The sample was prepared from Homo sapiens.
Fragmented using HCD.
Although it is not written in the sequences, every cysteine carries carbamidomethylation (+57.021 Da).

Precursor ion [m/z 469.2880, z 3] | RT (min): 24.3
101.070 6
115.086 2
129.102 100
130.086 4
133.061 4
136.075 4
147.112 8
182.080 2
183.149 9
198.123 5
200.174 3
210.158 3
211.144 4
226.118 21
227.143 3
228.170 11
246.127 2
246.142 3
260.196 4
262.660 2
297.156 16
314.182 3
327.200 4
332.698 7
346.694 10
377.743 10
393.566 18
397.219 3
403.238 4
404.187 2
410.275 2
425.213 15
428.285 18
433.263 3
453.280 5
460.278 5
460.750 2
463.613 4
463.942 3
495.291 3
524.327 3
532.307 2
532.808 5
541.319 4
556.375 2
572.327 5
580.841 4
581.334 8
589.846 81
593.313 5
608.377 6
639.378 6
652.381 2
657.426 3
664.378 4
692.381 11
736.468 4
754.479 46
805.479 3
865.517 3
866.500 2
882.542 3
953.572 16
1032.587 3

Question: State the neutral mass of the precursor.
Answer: It comes to 1404.842 Da, via (m/z − 1.00728) × 3.

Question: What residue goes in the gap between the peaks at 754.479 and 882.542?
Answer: gap=128.063; residue=glutamine (Q); residue mass=128.059

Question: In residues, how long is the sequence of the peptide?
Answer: It contains 13 residues.

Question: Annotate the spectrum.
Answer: 147.11 y(1); 260.20 y(2); 428.29 y(4); 556.38 y(5); 657.43 y(6); 754.48 y(7); 377.74 y(7)²⁺; 882.54 y(8); 953.57 y(9); 541.32 y(10)²⁺; 589.85 y(11)²⁺; 393.57 y(11)³⁺; 639.38 y(12)²⁺; 228.17 b(2); 453.28 b(4); 227.14 b(4)²⁺; 262.66 b(5)²⁺; 652.38 b(6); 129.10 y(1)-H2O; 130.09 y(1)-NH3; 410.28 y(4)-H2O; 736.47 y(7)-H2O; 865.52 y(8)-NH3; 433.26 y(8)-NH3²⁺; 532.81 y(10)-NH3²⁺; 580.84 y(11)-H2O²⁺; 581.33 y(11)-NH3²⁺; 210.16 b(2)-H2O; 211.14 b(2)-NH3; 200.17 a(2); 463.61 parent-NH3³⁺; 198.12 PQ-CO internal; 226.12 PQ internal; 297.16 PQA internal; 327.20 PTK internal; 425.21 PQAQ internal; 495.29 PTKPA internal; 608.38 PTKPAL internal; 101.07 imm Q

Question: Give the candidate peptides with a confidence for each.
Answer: KVPQAQPTKPALK (99%)